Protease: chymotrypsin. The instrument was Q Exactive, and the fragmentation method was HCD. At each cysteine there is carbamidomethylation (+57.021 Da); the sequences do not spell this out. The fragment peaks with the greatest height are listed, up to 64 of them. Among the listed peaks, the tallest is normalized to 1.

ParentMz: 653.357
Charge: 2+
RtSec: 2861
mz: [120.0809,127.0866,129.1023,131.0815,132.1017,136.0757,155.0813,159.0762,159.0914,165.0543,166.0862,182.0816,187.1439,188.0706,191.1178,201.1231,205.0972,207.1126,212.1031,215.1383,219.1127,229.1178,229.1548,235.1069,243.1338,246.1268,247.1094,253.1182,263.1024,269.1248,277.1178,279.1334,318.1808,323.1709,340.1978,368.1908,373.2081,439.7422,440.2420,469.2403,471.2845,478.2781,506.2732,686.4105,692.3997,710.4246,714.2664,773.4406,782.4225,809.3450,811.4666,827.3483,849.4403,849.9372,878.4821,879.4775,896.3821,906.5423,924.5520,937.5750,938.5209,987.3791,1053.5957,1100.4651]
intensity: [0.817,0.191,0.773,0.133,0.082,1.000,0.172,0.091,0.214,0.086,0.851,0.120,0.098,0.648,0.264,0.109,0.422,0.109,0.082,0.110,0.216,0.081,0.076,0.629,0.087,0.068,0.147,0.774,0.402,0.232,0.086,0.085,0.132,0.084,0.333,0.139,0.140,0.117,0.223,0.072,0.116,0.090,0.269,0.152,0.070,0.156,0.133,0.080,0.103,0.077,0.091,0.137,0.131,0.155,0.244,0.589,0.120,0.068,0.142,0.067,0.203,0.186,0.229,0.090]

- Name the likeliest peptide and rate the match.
  GPNVTKITLESF
Chance of being right: 0.99

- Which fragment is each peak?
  {"y1": 166.0862, "y2": 253.1182, "y8": 938.5209, "b2": 155.0813, "b3": 269.1248, "b4": 368.1908, "b5": 469.2403, "b7": 710.4246, "b8": 811.4666, "b9": 924.5520, "b10": 1053.5957, "y2-H2O": 235.1069, "b9-H2O": 906.5423, "a2": 127.0866, "a4": 340.1978, "immonium F": 120.0809}

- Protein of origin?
  Zinc finger CCCH domain-containing protein 15 (ZC3H15, Q8WU90), residues 244 to 255.

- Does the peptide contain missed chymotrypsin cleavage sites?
  Total missed: 1 (after L9).

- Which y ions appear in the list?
  y1, y2 and y8.

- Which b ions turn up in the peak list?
  b2, b3, b4, b5, b7, b8, b9 and b10.